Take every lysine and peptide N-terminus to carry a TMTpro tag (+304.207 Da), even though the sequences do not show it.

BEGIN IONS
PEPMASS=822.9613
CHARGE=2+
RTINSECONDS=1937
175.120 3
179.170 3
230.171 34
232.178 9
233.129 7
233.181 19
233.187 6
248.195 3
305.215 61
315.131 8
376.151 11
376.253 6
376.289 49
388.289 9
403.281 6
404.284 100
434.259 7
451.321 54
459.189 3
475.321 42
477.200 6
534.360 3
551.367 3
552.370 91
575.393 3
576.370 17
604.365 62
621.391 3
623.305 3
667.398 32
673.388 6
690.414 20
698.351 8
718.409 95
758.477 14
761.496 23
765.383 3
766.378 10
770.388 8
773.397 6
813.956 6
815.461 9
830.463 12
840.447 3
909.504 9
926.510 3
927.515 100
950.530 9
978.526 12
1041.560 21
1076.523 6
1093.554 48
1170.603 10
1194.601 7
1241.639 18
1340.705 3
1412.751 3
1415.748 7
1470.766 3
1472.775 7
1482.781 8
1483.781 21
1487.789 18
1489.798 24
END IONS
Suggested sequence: VAENPYDTK
How sure: 99%
Other possibilities: none
Modified residues: only the fixed ones | Calculated monoisotopic mass: 1643.9016 Da | Bond coverage: 8 of 8 | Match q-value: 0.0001 | From protein: DNA excision repair protein ERCC-5 (Ercc5, P35689) | Taxon: Mus musculus | Measured neutral mass: 1643.908 Da | Order taken from the database: none
Fragment annotation:
451.321: y1
552.370: y2
667.398: y3
830.463: y4
927.515: y5
1041.560: y6
1170.603: y7
1241.639: y8
404.284: b1
475.321: b2
604.365: b3
718.409: b4
815.461: b5
978.526: b6
1093.554: b7
1194.601: b8
534.360: y2-H2O
909.504: y5-H2O
1076.523: b7-NH3
376.289: a1
576.370: a3
690.414: a4
950.530: a6
813.956: precursor-H2O^2
315.131: internal-AEN
376.151: internal-PYD
477.200: internal-PYDT
305.215: whole tag

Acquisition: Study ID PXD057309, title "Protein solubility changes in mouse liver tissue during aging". The specimen is from Mus musculus. Sample conditions: run type: fraction series; material: liver; fraction: 31. Proteins were proteolysed with trypsin. For these measurements the instrument was Orbitrap Exploris 480 and fragmentation was done by HCD.